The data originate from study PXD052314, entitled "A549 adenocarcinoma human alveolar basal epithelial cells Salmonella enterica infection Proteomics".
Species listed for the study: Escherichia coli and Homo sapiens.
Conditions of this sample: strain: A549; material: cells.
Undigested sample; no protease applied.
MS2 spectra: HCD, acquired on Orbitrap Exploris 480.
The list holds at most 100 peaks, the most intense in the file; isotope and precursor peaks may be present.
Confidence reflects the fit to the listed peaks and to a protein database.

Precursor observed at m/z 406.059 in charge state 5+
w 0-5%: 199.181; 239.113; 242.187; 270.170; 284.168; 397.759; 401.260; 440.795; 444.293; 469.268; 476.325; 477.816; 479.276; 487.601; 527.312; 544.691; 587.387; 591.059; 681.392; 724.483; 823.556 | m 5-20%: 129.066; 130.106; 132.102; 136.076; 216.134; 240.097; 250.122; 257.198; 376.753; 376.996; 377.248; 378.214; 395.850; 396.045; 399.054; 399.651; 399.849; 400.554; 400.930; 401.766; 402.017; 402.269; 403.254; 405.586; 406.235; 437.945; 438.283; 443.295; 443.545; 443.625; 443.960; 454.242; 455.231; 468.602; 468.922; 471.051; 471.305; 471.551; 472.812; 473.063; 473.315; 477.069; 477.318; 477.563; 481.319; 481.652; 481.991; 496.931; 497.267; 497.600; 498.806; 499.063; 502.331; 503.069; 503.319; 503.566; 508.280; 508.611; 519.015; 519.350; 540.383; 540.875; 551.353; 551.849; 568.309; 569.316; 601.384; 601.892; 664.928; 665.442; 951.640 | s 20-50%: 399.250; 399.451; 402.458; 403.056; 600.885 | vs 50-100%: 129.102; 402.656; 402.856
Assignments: 250.122 [y2 +KC] | 378.214 [y3 +K] | 551.353 [y9++] | 600.885 [y10++ +V] | 400.930 [y10+++] | 664.928 [y11++ +K] | 443.625 [y11+++] | 481.319 [y12+++ +L] | 519.015 [y13+++ +I] | 239.113 [b2-H2O] | 240.097 [b2-NH3] | 454.242 [b4-H2O] | 455.231 [b4-NH3] | 568.309 [b5-NH3] | 284.168 [b5-H2O++] | 681.392 [b6-NH3] | 402.458 [p-H2O^5] | 402.656 [p-NH3^5] | 399.250 [internal RKN] | 402.856 [p-NH3^5 isotope] | 403.056 [p-NH3^5 2nd isotope] | 403.254 [p-NH3^5 3rd isotope] | 443.960 [y11+++ isotope] | 444.293 [y11+++ 2nd isotope] | 481.652 [y12+++ isotope] | 481.991 [y12+++ 2nd isotope] | 519.350 [y13+++ isotope] | 569.316 [b5-NH3 isotope] | 601.384 [y10++ isotope]
Assignment: QQSKILKVIRKNLVKKC
Confidence: tentative
Alternative assignments: QQSKILKVIRKNIVKKC - tentative
The sequence fits with Ile and with Leu.
Measured neutral mass: 2025.259 Da